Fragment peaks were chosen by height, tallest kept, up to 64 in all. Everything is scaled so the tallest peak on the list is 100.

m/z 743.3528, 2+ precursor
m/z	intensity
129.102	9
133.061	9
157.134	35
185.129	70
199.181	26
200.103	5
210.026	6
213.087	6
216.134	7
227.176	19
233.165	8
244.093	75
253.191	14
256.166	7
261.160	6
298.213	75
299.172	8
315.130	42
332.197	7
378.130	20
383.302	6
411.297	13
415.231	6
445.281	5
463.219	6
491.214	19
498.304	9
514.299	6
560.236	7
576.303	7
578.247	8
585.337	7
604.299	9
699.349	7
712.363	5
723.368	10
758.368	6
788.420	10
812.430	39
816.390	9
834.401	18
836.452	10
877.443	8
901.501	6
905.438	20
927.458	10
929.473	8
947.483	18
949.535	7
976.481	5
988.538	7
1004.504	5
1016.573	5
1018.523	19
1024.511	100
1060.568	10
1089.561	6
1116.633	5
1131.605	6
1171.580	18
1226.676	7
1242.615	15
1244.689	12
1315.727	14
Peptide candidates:
#1 DQAFPDLTERFF [0.99]
Modified residues: none
Formula: C69H96N16O21
Calculated monoisotopic mass: 1484.6936 Da
Precursor mass error: -1.7 ppm
Explained intensity: 31%
Bond coverage: 6 of 11
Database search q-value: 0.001
Taxon: Caenorhabditis elegans
Measured neutral mass: 1484.691 Da
Order not fixed by the main ion series: D1-Q2, T8-F12
Peak labels:
129.102	9	?
133.061	9	?
157.134	35	?
185.129	70	?
199.181	26	?
200.103	5	?
210.026	6	?
213.087	6	?
216.134	7	?
227.176	19	?
233.165	8	?
244.093	75	b2
253.191	14	?
256.166	7	?
261.160	6	?
298.213	75	?
299.172	8	?
315.130	42	b3
332.197	7	?
378.130	20	?
383.302	6	?
411.297	13	?
415.231	6	?
445.281	5	?
463.219	6	?
491.214	19	?
498.304	9	?
514.299	6	?
560.236	7	?
576.303	7	?
578.247	8	?
585.337	7	?
604.299	9	?
699.349	7	y5
712.363	5	int(PDLTER)
723.368	10	?
758.368	6	?
788.420	10	?
812.430	39	y6
816.390	9	?
834.401	18	?
836.452	10	?
877.443	8	?
901.501	6	?
905.438	20	?
927.458	10	y7
929.473	8	?
947.483	18	?
949.535	7	?
976.481	5	?
988.538	7	?
1004.504	5	?
1016.573	5	?
1018.523	19	?
1024.511	100	y8
1060.568	10	?
1089.561	6	?
1116.633	5	?
1131.605	6	?
1171.580	18	y9
1226.676	7	?
1242.615	15	y10
1244.689	12	?
1315.727	14	?

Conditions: Sample: Caenorhabditis elegans. Meiotic nuclei isolated from young adults; anti-HA immunoprecipitation of SYP-4::HA, SDS-PAGE, in-gel trypsin or chymotrypsin digestion; nanoLC C18 (HSS T3) coupled to Orbitrap Fusion Lumos, positive mode, data-dependent MS/MS; Mascot search with phospho (STY). Experimental condition: strain: syp-4::ha(ie29); gfp::cosa-1(meIs8); genotype: HA-tagged SYP-4, GFP-tagged COSA-1; material: meiotic nuclei from germline; time: young adult (48 hours after L1); medium: peptone-enriched nematode growth medium with E. coli OP50; treatment: bait: anti-HA antibody (SYP-4::HA); extract: anti-HA immunoprecipitation, in-gel digestion. Proteolysis: chymotrypsin.